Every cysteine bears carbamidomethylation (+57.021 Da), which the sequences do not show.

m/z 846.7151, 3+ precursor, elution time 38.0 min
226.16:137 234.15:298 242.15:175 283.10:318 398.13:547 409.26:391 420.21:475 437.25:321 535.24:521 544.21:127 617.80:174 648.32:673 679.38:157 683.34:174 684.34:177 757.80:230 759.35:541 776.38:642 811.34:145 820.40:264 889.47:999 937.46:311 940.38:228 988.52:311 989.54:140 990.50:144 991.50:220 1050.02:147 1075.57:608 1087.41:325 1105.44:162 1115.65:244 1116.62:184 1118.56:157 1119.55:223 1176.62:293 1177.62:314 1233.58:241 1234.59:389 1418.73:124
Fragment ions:
234.15: y2 +SK
420.21: y4 +GE
535.24: y5 +D
648.32: y6 +L
776.38: y7 +Q
889.47: y8 +I
1075.57: y10 +SV
1176.62: y11 +T
759.35: y7-NH3
283.10: b3-H2O
398.13: b4-H2O
811.34: b7-H2O
940.38: b8-H2O
1087.41: b9-H2O
544.21: b9-H2O^2
242.15: internal IQ
1177.62: y11 iso1
Suggested sequence: EGNDLYHEM(ox)QETSVIQLDGESK (confidence 0.90)
PTMs: oxidation on M9 | Chemical formula: C105H164N28O43S | Precursor error: +0.3 ppm | Backbone bonds with an ion: 8 of 21 | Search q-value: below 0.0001 | Protein: ATP synthase subunit beta (FUG_LOCUS72795, A0A2H3GBT1) | Position in protein: 226-247

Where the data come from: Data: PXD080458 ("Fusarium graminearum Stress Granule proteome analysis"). Origin (species): Fusarium graminearum. Sample conditions: extract: stress granule-enriched fraction. Protease for the digest: trypsin. Data were collected on Q Exactive.